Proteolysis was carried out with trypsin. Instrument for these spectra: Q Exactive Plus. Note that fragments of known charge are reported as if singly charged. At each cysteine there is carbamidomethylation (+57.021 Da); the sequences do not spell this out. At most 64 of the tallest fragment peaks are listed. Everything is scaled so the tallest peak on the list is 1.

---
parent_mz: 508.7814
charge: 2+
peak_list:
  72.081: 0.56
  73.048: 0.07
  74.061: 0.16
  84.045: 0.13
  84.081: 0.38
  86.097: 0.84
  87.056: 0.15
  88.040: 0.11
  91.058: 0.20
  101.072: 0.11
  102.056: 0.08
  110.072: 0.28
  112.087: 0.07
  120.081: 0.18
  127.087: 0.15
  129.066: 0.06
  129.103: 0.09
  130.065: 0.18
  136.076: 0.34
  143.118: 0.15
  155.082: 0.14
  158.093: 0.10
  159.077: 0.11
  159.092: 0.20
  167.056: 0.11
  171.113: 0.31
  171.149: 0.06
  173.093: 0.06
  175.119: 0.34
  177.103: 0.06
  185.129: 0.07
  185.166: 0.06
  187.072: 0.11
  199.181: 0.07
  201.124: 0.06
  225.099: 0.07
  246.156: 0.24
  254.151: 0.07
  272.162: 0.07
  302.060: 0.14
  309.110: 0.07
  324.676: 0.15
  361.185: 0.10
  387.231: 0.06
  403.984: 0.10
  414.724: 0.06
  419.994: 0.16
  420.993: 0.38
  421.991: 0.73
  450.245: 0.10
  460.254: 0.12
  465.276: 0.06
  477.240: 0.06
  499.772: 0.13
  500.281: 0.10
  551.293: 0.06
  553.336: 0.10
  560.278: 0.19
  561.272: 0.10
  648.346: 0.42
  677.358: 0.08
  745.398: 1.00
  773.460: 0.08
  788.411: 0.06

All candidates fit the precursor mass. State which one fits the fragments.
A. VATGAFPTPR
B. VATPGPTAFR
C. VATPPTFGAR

VATPPTFGAR, candidate C. The number of matched b and y ions is 4 for A, 6 for B and 9 for C.

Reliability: confident, 99%
Matched peaks: imm V 72.08, imm T 74.06, imm R-NH3 112.09, imm F 120.08, a2 143.12, y1-NH3 158.09, b2 171.11, y1 175.12, y2 246.16, b3-H2O 254.15, b3 272.16, y6++ 324.68, y8-H2O++ 414.72, y4 450.25, parent-H2O++ 499.77, y5 551.29, y6 648.35, y7 745.40